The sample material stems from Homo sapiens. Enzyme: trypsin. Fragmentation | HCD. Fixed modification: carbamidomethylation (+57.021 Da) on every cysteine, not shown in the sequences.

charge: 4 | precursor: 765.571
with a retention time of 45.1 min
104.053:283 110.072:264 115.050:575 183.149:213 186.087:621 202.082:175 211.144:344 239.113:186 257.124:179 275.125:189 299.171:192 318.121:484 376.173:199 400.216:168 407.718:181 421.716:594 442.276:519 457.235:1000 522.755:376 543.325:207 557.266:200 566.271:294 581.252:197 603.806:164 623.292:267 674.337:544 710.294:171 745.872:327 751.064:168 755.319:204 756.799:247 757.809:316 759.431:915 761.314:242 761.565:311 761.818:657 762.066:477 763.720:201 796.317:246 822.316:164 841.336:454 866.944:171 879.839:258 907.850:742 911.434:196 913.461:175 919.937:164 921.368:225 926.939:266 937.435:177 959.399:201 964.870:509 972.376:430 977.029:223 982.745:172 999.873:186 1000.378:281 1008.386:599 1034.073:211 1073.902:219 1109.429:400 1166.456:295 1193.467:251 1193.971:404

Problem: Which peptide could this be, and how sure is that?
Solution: [Carbamyl]-AALTHHPAAMSNGNMNTMGHMMEMMGSR
Est. probability: 99%

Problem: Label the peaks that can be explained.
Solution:
imm M 104.053
imm H 110.072
b1 115.050
b2 186.087
internal-SN 202.082
internal-TH 239.113
internal-HH 275.125
b3 299.171
internal-THH 376.173
b4 400.216
b8(2+) 421.716
b9(2+) 457.235
b10(2+) 522.755
b11-18(2+) 557.266
b11(2+) 566.271
y5 581.252
b12(2+) 623.292
b6 674.337
y6 710.294
y13(2+) 756.799
parent-17(4+) 761.314
parent-17(4+) isotope 761.565
parent-17(4+) 2nd isotope 761.818
parent-17(4+) 3rd isotope 762.066
y14(2+) 822.316
y7 841.336
y16(2+) 907.850
b9 913.461
y17(2+) 964.870
y8 972.376
y18-17(2+) 999.873
y18-17(2+) isotope 1000.378
y18(2+) 1008.386
y19(2+) 1073.902
y9 1109.429
y10 1166.456
y22(2+) 1193.467
y22(2+) isotope 1193.971

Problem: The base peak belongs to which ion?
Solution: The identity of the m/z 457.235 peak is b9(2+): the first 9 residues (AALTHHPAA), charge 2+.

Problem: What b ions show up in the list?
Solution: b1, b2, b3, b4, b6, b8, b9, b10, b11 and b12.